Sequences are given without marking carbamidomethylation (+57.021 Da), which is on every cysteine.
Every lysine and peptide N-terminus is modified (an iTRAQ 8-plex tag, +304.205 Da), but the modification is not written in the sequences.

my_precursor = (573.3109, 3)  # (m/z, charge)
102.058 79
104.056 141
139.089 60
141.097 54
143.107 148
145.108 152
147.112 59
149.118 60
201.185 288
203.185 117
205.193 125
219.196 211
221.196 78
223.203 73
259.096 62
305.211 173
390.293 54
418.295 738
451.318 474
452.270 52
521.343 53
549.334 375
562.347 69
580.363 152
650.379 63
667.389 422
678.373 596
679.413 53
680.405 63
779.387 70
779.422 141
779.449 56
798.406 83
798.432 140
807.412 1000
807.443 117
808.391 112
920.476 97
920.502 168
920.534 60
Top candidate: LMEEIMSEK
Est. probability: 99%
Theoretical neutral mass: 1716.9252 Da
Precursor mass error: -8.3 ppm
Share of listed intensity explained: 64%
Bonds covered: 8 of 8
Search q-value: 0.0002
Residues whose order the peaks leave open: none
Fragment assignments:
b4+	807.412
b1+	418.295
b3+	678.373
y1+	451.318
y3+	667.389
b2+	549.334
cleaved tag	305.211
b5+	920.502
y2+	580.363
a4+	779.422
y4+	798.432
y2-H2O+	562.347
a3+	650.379
a2+	521.343

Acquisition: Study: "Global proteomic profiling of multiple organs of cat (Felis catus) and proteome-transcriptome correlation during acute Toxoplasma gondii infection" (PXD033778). Sample species: Felis catus. Sample conditions: time: 7 days post-infection. Proteolysis was carried out with trypsin. Data were collected on TripleTOF 5600.